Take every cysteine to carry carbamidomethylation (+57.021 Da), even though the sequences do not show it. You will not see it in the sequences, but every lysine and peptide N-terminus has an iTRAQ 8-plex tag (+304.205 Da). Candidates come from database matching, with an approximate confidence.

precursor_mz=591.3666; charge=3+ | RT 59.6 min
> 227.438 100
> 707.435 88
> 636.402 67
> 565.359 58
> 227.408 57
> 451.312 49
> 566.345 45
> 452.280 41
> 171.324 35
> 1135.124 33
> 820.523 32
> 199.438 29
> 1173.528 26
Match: FLAAIISSVDK - 90%
Modifications: only the fixed ones; Chemical formula: C68[13C]14H138N18[15N]2O22; Calculated monoisotopic mass: 1771.0705 Da; Error: +4.2 ppm; Matched intensity: 58%; Cleavages seen: 7 of 10; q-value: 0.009; Measured neutral mass: 1771.078 Da
Marked peaks: y1 (451.31), y2 (566.35), b1 (452.28), b2 (565.36), b3 (636.40), b4 (707.44), b5 (820.52)

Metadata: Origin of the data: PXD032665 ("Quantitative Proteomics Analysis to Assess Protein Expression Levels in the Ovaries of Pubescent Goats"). The sample was prepared from Capra hircus. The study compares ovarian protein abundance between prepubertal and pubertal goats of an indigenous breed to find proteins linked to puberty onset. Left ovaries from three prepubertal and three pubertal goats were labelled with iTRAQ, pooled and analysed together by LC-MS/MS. Sample conditions: strain: Anhui white goat; material: ovary; itraq mix: prepubertal and pubertal ovaries. Digested with trypsin. Source instrument: Q Exactive HF.